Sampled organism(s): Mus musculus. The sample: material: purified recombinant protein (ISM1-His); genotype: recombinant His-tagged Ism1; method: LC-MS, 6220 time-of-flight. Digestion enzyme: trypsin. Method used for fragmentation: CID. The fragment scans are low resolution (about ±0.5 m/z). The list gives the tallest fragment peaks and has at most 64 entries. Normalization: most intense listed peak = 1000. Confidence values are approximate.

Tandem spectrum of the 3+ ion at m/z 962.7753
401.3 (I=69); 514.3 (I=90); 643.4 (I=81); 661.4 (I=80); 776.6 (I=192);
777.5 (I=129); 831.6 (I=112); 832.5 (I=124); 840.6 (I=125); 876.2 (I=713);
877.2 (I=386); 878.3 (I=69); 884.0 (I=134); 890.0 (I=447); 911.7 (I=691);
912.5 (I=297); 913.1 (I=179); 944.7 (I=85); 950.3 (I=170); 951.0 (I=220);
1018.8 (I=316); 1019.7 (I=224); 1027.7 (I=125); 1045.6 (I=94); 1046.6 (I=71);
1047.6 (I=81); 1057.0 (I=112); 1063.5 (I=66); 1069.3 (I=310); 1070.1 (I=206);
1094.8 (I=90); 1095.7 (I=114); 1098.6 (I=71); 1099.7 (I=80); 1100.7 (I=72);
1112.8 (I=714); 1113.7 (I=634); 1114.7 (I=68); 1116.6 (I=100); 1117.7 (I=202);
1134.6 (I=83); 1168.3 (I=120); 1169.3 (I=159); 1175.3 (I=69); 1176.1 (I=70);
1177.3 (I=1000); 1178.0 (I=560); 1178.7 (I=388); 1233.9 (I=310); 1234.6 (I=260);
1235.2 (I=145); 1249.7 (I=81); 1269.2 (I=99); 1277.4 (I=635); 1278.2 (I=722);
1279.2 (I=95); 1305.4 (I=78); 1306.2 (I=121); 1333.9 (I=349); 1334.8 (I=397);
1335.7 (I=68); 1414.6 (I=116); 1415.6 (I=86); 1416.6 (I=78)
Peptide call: SMLSLESTTLAAQHCCYGDNMQLITR - very likely, 90%
From protein: Isthmin-1 (Ism1, A2ATD1)
Location: 361-386
Precursor neutral mass: 2885.304 Da
Fragment matches:
y23++: 1278.2
y21++: 1178.0
y24+++: 890.0
y24++: 1334.8
y16++: 912.5
y22++: 1234.6
b9+: 950.3
y21-H2O++: 1169.3
y14-H2O++ or b8-NH3+: 832.5
b24++: 1306.2
b11-H2O+: 1116.6
y23-H2O++: 1269.2
b10-H2O+: 1045.6
b5-H2O+: 514.3
b11+: 1134.6
b6-H2O+: 643.4
y9+: 1047.6
b23++: 1249.7
b6+: 661.4
b10-H2O+ iso1: 1046.6
b4-H2O+: 401.3